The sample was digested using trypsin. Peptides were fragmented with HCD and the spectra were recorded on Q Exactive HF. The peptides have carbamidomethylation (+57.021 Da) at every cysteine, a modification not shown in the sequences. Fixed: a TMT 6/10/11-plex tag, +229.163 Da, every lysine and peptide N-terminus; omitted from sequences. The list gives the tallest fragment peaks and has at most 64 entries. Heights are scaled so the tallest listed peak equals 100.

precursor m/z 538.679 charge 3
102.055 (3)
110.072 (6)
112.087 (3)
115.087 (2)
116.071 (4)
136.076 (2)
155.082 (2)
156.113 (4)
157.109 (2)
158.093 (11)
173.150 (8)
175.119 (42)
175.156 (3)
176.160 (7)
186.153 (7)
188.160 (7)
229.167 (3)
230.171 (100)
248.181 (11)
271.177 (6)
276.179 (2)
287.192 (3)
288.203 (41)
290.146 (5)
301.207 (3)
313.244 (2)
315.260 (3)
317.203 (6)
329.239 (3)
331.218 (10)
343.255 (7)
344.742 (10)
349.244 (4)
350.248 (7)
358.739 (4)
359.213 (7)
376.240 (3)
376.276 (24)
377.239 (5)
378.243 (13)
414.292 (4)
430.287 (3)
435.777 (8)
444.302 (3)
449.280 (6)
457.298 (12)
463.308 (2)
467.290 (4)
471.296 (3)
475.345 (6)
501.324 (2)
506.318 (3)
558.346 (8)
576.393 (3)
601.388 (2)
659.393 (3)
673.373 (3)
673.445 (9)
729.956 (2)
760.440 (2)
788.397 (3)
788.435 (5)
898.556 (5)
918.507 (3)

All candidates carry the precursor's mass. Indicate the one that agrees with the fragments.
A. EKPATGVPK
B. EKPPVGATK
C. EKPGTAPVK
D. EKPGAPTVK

D. b and y ions matched: 4 for A, 4 for B, 6 for C and 9 for D.

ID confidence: firm
What each peak is: tag ion (230.171) | y1 (376.276) | a1 (331.218) | y4 (673.445) | b4^2 (435.777) | b1 (359.213) | y2 (475.345) | y7 (898.556) | b2^2 (358.739) | b5^2 (471.296) | y3 (576.393) | imm. E (102.055)